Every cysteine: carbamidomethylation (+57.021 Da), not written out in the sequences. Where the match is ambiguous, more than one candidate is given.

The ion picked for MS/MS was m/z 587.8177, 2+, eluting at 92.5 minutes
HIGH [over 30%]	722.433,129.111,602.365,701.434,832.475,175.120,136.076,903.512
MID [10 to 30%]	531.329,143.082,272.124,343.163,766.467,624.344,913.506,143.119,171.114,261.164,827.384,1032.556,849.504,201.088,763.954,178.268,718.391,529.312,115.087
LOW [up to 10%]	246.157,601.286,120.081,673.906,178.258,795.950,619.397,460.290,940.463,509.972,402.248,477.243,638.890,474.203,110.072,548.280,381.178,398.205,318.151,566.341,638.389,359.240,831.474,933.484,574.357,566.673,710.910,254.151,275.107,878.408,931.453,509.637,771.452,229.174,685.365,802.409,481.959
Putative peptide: AAEAMVAATLAR
Est. probability: 99%
Next best: none found
Error: +2.8 ppm | Matched intensity: 37% | Organism: Rhizobium etli | Measured neutral mass: 1173.621 Da | Order not fixed by the main ion series: none
Peak identities:
175.120,y1
246.157,y2
359.240,y3
460.290,y4
531.329,y5
602.365,y6
701.434,y7
832.475,y8
903.512,y9
1032.556,y10
143.082,b2
272.124,b3
343.163,b4
474.203,b5
115.087,a2
Likely also present: RIVEGYLESGEPLGSR, 3+, precursor 587.98. Ions: y5 529.312, b6 718.391, y8 802.409, b7 831.474, y9 931.453

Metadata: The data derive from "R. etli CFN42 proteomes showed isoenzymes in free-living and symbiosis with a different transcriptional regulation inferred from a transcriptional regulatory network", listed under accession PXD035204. Organism(s): Rhizobium etli CFN 42. Conditions of this sample: strain: CFN42; material: bacteroids from root nodules; setting: symbiosis with Phaseolus vulgaris; time: 18 days post-inoculation. Digestion protease: trypsin. Acquisition details: instrument LTQ, fragmentation HCD.